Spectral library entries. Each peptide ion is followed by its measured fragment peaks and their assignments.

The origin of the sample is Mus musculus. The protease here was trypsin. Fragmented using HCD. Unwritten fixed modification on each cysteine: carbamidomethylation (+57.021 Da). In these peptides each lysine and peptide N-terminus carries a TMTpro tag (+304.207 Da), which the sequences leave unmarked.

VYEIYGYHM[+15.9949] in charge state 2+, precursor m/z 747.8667
-----
* 136.076 : 743 (immonium Y)
* 147.076 : 42
* 156.077 : 60
* 166.053 : 119 (y(1))
* 221.103 : 128
* 230.170 : 52
* 233.180 : 37
* 239.114 : 513 (y(2)-CH4SO)
* 273.134 : 67 (int YH-CO)
* 285.102 : 98 (y(2)-H2O)
* 301.129 : 98 (int YH)
* 303.112 : 514 (y(2))
* 305.214 : 83 (cleaved tag)
* 340.140 : 42
* 358.151 : 66 (int GYH)
* 376.288 : 120 (a(1))
* 402.178 : 45 (y(3)-CH4SO)
* 404.283 : 348 (b(1))
* 451.320 : 45
* 459.199 : 85 (y(4)-CH4SO)
* 466.176 : 59 (y(3))
* 486.772 : 38
* 515.284 : 37
* 523.197 : 93 (y(4))
* 544.309 : 60
* 567.346 : 168 (b(2))
* 577.993 : 33
* 587.323 : 96
* 587.657 : 41
* 611.372 : 40
* 611.872 : 44
* 622.262 : 91 (y(5)-CH4SO)
* 651.346 : 166
* 665.343 : 189 (b(8)²⁺)
* 668.394 : 90 (a(3))
* 674.349 : 111
* 686.260 : 89 (y(5))
* 689.417 : 40
* 689.917 : 72
* 696.389 : 779 (b(3))
* 706.862 : 110
* 715.867 : 999 (p-CH4SO²⁺)
* 735.346 : 45 (y(6)-CH4SO)
* 738.860 : 109 (p-H2O²⁺)
* 781.478 : 96 (a(4))
* 791.464 : 35 (b(4)-H2O)
* 799.344 : 34 (y(6))
* 809.473 : 795 (b(4))
* 944.542 : 72 (a(5))
* 972.536 : 364 (b(5))
* 1027.451 : 58 (y(8)-CH4SO)
* 1029.557 : 955 (b(6))
* 1091.448 : 44 (y(8))
* 1164.625 : 384 (a(7))
* 1169.542 : 34
* 1192.620 : 709 (b(7))
* 1269.593 : 80
* 1270.592 : 151
* 1272.600 : 48
* 1273.602 : 64
* 1275.611 : 55
* 1306.621 : 38
* 1333.579 : 39
* 1334.586 : 95
-----
Est. probability: 99%

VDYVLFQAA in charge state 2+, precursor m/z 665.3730
-----
* 120.081 : 713 (immonium F)
* 136.076 : 66 (immonium Y)
* 154.097 : 15
* 155.081 : 31
* 159.091 : 13
* 161.092 : 27 (y(2))
* 165.102 : 73
* 172.108 : 20 (int QA-CO)
* 182.092 : 25
* 183.076 : 13
* 188.070 : 18
* 200.103 : 34 (int QA)
* 232.177 : 11
* 233.165 : 73 (int LF-CO)
* 259.108 : 24
* 261.160 : 70 (int LF)
* 271.140 : 76 (y(3)-H2O)
* 272.124 : 21 (y(3)-NH3)
* 276.134 : 230 (int FQ)
* 289.151 : 26 (y(3))
* 305.214 : 22 (cleaved tag)
* 330.145 : 19
* 347.171 : 26 (int FQA)
* 359.175 : 88
* 376.287 : 14 (a(1))
* 389.218 : 37 (int LFQ)
* 391.224 : 53
* 404.283 : 53 (b(1))
* 419.192 : 15 (y(4)-NH3)
* 427.529 : 10
* 447.766 : 25
* 451.320 : 88
* 460.256 : 11 (int LFQA)
* 519.309 : 178 (b(2))
* 550.390 : 25
* 565.363 : 13
* 612.035 : 10
* 620.849 : 19
* 651.853 : 23
* 652.355 : 53
* 654.378 : 22 (a(3))
* 679.432 : 14
* 680.391 : 13
* 682.373 : 490 (b(3))
* 753.445 : 80 (a(4))
* 780.445 : 15
* 781.441 : 999 (b(4))
* 866.531 : 43 (a(5))
* 894.525 : 804 (b(5))
* 945.534 : 22
* 963.530 : 16
* 1009.640 : 11
* 1013.598 : 40 (a(6))
* 1041.594 : 150 (b(6))
* 1169.654 : 14 (b(7))
-----
Est. probability: 99%